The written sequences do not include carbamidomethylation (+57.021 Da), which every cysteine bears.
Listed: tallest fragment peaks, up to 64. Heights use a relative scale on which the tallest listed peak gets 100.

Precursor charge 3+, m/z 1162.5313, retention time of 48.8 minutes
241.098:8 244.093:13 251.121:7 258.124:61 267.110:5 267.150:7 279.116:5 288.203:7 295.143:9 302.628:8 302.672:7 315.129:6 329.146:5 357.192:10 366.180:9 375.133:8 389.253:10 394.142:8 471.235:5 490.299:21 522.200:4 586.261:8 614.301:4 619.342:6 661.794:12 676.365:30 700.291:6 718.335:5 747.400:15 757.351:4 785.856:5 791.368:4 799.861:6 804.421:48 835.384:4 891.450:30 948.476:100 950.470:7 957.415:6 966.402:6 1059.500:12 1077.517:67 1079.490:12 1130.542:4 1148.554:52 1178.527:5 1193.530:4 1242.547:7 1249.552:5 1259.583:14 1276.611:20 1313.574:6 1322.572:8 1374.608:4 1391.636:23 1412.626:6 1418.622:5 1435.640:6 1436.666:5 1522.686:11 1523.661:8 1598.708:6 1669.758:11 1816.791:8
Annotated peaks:
948.476	y10
1077.517	y11
258.124	b2
1148.554	y12
804.421	y8
891.450	y9
676.365	y6
1391.636	y14
490.299	y4
1276.611	y13
747.400	y7
1259.583	y13-17
244.093	internal DQ
1059.500	y11-18
661.794	b11^2
1522.686	y15
1669.758	b14
357.192	b3
389.253	y3
295.143	internal FF
366.180	internal VHE
375.133	internal MDQ
1322.572	b11
586.261	b5
394.142	internal FMD
267.150	internal FF-28
288.203	y2
251.121	internal FM-28
315.129	internal DQA
957.415	b8
1598.708	b13
619.342	y5
799.861	b13^2
329.146	internal VND
718.335	b12^2
267.110	internal HE
279.116	internal FM
1418.622	b12-17
471.235	b4
1193.530	b10
1130.542	y12-18
1374.608	y14-17
835.384	b14^2
522.200	internal FMDQ
Call: WAVNDQQDVHELYAFFMDQAEGSGAGETTLR - 0.99
Modifications: none | Formula: C152H221N41O52S | Monoisotopic mass: 3484.5630 Da | Share of listed intensity explained: 85% | Source protein: ubiquitinyl hydrolase 1 (EmuJ_000314400, A0A068XTA0) | Position in protein: 152-182 | Measured neutral mass: 3484.572 Da | Order taken from the database: W1-A2, Q6-D8, V9-H10, L30-R31

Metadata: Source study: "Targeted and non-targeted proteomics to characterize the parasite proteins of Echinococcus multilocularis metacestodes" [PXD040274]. Sample: Echinococcus multilocularis. Recorded for this sample: material: metacestode vesicle tissue; method: nanoLC C18, Q Exactive, data-dependent label-free. Protease used: trypsin. These are HCD spectra.